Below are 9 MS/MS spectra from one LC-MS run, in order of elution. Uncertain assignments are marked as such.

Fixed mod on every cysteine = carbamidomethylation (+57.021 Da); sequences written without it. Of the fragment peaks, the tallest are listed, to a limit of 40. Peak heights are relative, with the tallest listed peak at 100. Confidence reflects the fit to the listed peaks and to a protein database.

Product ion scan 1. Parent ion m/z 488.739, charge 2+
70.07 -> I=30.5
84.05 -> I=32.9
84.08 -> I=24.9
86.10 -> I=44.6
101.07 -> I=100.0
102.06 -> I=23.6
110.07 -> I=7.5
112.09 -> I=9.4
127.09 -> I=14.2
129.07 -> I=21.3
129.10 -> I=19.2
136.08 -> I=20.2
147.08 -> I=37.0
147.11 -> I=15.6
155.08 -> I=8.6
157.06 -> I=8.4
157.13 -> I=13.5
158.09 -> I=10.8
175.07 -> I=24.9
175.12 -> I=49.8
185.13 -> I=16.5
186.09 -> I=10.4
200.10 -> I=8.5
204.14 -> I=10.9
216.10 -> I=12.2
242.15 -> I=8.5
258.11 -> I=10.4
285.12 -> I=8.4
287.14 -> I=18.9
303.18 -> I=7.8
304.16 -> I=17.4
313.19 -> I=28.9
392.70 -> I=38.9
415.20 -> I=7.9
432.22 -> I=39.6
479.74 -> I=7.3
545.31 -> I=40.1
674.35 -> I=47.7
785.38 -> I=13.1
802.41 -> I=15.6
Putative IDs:
1. SSQEIQER | 99%
Neutral mass: 975.463 Da
Peaks accounted for:
- 84.05: Imm-E-H2O
- 86.10: Imm-L/I
- 101.07: Imm-Q
- 102.06: Imm-E
- 112.09: Imm-R-NH3
- 147.08: a2+
- 157.06: b2-H2O+
- 158.09: y1-NH3+
- 175.07: b2+
- 175.12: y1+
- 216.10: internal SQ
- 242.15: internal IQ
- 258.11: internal QE
- 285.12: b3-H2O+
- 287.14: y2-NH3+
- 304.16: y2+
- 392.70: y6-H2O++
- 415.20: y3-NH3+
- 432.22: y3+
- 545.31: y4+
- 674.35: y5+
- 785.38: y6-NH3+
- 802.41: y6+

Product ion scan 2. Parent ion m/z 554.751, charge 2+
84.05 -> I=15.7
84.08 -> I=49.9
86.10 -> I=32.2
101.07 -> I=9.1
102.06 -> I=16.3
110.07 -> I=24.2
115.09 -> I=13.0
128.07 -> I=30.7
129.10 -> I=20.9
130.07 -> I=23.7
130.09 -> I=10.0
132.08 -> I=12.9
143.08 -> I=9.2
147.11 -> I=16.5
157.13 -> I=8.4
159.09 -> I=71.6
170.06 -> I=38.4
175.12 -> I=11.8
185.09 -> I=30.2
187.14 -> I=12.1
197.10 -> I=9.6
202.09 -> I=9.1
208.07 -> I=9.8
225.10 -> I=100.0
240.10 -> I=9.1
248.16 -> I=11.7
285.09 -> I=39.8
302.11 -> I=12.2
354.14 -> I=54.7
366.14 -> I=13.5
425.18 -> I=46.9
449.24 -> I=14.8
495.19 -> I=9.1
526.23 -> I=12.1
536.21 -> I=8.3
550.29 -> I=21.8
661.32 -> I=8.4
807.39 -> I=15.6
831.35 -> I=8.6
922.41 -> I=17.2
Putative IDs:
1. WDEQTSNTK | 99%
Neutral mass: 1107.487 Da
Peaks accounted for:
- 84.05: Imm-E-H2O
- 84.08: Imm-K-NH3
- 101.07: Imm-Q
- 102.06: Imm-E
- 129.10: y1-H2O+
- 130.09: y1-NH3+
- 147.11: y1+
- 159.09: Imm-W
- 248.16: y2+
- 302.11: b2+
- 449.24: y4+
- 550.29: y5+
- 661.32: y6-NH3+
- 807.39: y7+
- 922.41: y8+

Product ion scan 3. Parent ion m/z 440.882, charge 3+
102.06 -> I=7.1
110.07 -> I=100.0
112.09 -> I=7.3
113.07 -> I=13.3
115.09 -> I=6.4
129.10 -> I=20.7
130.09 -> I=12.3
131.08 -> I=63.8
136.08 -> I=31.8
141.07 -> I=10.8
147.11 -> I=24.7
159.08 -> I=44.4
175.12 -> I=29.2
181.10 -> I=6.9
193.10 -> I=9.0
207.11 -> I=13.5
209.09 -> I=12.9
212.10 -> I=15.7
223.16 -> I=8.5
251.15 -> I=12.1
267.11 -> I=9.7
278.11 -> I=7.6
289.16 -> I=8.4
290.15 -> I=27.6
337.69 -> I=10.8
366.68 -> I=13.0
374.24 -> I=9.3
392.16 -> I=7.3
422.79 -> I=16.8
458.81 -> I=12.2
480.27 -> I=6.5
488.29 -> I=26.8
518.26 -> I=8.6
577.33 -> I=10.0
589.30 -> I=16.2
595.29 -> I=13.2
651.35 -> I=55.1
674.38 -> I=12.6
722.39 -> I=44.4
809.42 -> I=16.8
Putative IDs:
1. HLNTEHALDDR | 99%
Neutral mass: 1319.624 Da
Peaks accounted for:
- 102.06: Imm-E
- 110.07: Imm-H
- 112.09: Imm-R-NH3
- 175.12: y1+
- 223.16: a2+
- 251.15: b2+
- 290.15: y2+
- 366.68: b6++
- 518.26: y4+
- 589.30: y5+
- 595.29: b5+
Probably co-isolated: ASAYNNLK, charge 2, m/z 440.73; its peaks: y1+ 147.11, b2+ 159.08, y3+ 374.24, y4+ 488.29, y5+ 651.35, y6+ 722.39, y7+ 809.42

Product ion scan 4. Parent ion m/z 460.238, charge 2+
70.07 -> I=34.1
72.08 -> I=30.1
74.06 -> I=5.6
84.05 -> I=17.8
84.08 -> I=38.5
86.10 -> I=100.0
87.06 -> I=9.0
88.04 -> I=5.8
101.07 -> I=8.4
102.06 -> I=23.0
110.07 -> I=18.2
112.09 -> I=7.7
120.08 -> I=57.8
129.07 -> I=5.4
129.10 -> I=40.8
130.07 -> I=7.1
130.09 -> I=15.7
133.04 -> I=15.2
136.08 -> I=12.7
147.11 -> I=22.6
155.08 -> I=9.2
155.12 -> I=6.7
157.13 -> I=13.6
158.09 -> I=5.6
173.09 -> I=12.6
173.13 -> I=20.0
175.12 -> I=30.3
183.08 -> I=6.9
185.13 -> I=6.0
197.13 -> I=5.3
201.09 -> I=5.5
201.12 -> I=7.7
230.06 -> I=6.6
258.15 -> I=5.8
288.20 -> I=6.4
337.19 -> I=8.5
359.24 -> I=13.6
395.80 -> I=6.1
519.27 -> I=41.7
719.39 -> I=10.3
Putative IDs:
1. EASICALR | 99%
Neutral mass: 918.461 Da
Peaks accounted for:
- 84.05: Imm-E-H2O
- 86.10: Imm-L/I
- 102.06: a1+
- 112.09: Imm-R-NH3
- 133.04: Imm-C(cam)
- 158.09: y1-NH3+
- 173.09: a2+
- 175.12: y1+
- 183.08: b2-H2O+
- 201.09: b2+
- 288.20: y2+
- 359.24: y3+
- 519.27: y4+
- 719.39: y6+

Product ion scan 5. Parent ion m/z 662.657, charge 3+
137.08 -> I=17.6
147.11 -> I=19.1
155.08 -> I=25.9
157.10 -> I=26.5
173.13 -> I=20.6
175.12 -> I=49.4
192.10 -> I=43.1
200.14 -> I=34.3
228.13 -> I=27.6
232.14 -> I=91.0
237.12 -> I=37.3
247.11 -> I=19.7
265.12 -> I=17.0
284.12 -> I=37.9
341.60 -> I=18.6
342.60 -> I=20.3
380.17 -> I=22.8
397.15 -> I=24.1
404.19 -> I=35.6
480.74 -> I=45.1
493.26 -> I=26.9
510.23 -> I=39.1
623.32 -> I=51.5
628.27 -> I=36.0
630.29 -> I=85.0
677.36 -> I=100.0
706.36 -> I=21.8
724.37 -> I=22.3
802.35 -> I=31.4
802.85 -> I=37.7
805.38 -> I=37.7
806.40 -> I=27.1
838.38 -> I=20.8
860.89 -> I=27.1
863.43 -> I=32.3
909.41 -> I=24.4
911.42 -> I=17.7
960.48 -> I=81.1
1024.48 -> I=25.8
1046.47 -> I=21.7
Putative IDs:
1. DSGHLLTQSSPGEPTGFQK | 99%
Neutral mass: 1984.949 Da
Peaks accounted for:
- 147.11: y1+
- 284.12: internal PGE
- 397.15: b4+
- 480.74: y9++
- 510.23: b5+
- 623.32: b6+
- 677.36: y6+
- 724.37: b7+
- 863.43: y8+
- 960.48: y9+

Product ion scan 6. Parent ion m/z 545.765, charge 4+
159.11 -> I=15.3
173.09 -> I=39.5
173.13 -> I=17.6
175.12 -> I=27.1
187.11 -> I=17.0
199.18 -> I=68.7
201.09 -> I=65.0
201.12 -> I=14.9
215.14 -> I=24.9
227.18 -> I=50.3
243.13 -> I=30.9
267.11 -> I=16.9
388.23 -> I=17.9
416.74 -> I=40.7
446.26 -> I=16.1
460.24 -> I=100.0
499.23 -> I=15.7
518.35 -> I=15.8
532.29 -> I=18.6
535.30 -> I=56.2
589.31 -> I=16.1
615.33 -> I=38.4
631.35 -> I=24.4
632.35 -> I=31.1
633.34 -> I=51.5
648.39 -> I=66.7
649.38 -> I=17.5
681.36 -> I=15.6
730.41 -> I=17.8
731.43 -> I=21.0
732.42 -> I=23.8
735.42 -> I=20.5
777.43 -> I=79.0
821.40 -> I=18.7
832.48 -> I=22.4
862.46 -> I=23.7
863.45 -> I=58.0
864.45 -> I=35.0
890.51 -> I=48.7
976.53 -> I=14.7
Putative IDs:
1. VREFTM(+15.99)AEIEHFVDPSEK | 60%
Neutral mass: 2179.031 Da
Peaks accounted for:
- 173.09: y3-H2O++
- 460.24: y4+
- 499.23: internal HFVD
- 532.29: b4+
- 615.33: b5-H2O+
- 633.34: b5+
- 821.40: y7+

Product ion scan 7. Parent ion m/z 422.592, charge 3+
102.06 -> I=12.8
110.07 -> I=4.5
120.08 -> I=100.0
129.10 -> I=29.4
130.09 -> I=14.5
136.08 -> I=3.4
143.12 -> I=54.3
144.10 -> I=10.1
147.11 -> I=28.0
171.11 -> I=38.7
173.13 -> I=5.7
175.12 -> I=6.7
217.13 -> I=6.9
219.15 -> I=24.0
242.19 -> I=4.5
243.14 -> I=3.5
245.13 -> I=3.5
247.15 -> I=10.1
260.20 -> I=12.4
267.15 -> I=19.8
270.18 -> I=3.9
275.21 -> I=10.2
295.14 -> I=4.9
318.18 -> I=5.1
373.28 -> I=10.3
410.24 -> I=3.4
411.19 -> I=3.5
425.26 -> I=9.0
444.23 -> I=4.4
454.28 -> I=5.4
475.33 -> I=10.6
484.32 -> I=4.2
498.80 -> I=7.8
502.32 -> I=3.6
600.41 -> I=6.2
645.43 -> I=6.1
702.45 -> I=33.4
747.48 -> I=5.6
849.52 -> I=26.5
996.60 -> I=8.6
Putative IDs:
1. VAVFFGGLSIKK | 99%
Neutral mass: 1264.754 Da
Peaks accounted for:
- 120.08: Imm-F
- 129.10: y1-H2O+
- 130.09: y1-NH3+
- 143.12: a2+
- 147.11: y1+
- 171.11: b2+
- 219.15: internal VF-CO
- 242.19: a3+
- 247.15: internal VF
- 267.15: internal FF-CO
- 270.18: b3+
- 275.21: y2+
- 295.14: internal FF
- 318.18: internal AVF
- 425.26: y8++
- 475.33: y4+
- 498.80: y9++
- 645.43: y6+
- 702.45: y7+
- 849.52: y8+
- 996.60: y9+

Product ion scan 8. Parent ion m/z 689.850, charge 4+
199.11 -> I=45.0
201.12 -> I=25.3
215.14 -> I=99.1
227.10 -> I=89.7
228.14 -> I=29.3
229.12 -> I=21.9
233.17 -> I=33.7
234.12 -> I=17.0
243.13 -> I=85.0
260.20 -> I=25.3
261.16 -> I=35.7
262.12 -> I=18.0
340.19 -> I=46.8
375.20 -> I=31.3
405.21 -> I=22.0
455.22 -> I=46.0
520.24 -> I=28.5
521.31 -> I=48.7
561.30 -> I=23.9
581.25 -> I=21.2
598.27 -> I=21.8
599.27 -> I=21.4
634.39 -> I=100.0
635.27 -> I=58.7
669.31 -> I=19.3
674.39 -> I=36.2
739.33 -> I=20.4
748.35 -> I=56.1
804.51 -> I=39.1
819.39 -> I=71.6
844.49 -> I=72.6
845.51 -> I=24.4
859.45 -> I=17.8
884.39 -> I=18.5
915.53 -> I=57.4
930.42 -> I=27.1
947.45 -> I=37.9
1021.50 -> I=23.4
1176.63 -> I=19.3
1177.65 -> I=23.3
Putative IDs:
1. IEPELDGSAQVTSHDASTNGLINFIK | 90%
Neutral mass: 2755.371 Da
Peaks accounted for:
- 215.14: a2+
- 243.13: b2+
- 260.20: y2+
- 261.16: y4++
- 340.19: b3+
- 375.20: internal INF
- 455.22: internal PELD
- 521.31: y4+
- 599.27: internal PELDGS
- 634.39: y5+
- 804.51: y7+
- 1177.65: y11+

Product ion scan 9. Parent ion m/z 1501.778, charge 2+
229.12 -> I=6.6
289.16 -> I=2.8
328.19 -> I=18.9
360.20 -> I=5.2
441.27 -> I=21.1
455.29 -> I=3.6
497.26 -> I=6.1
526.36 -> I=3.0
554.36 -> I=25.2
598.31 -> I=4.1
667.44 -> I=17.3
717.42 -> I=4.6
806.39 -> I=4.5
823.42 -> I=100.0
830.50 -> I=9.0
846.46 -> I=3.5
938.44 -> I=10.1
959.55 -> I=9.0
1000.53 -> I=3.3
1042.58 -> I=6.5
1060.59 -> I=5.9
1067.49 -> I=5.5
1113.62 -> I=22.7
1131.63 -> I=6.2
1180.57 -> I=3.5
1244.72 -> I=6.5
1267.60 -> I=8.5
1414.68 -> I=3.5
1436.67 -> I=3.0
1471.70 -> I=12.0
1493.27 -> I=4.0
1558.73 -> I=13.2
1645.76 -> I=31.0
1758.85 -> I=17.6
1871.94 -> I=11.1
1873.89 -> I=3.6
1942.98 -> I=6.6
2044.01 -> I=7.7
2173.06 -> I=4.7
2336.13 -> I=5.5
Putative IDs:
1. DLVILLYETALLSSGFSLEDPQTHANR | 99%
Neutral mass: 3001.541 Da
Peaks accounted for:
- 229.12: b2+
- 289.16: y2+
- 328.19: b3+
- 360.20: y3+
- 441.27: b4+
- 497.26: y4+
- 526.36: a5+
- 554.36: b5+
- 598.31: y5+
- 667.44: b6+
- 806.39: y7-NH3+
- 823.42: y7+
- 830.50: b7+
- 938.44: y8+
- 959.55: b8+
- 1042.58: b9-H2O+
- 1060.59: b9+
- 1067.49: y9+
- 1113.62: b10-H2O+
- 1131.63: b10+
- 1180.57: y10+
- 1244.72: b11+
- 1267.60: y11+
- 1414.68: y12+
- 1471.70: y13+
- 1493.27: precursor-NH3++
- 1558.73: y14+
- 1645.76: y15+
- 1758.85: y16+
- 1871.94: y17+
- 1942.98: y18+
- 2044.01: y19+
- 2173.06: y20+
- 2336.13: y21+

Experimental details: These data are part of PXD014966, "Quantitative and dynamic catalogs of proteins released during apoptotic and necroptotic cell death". Species of origin: Homo sapiens. Conditions of this sample: time: 7 h; method: label-free. Peptides were produced with trypsin as the protease. Fragmentation method: HCD.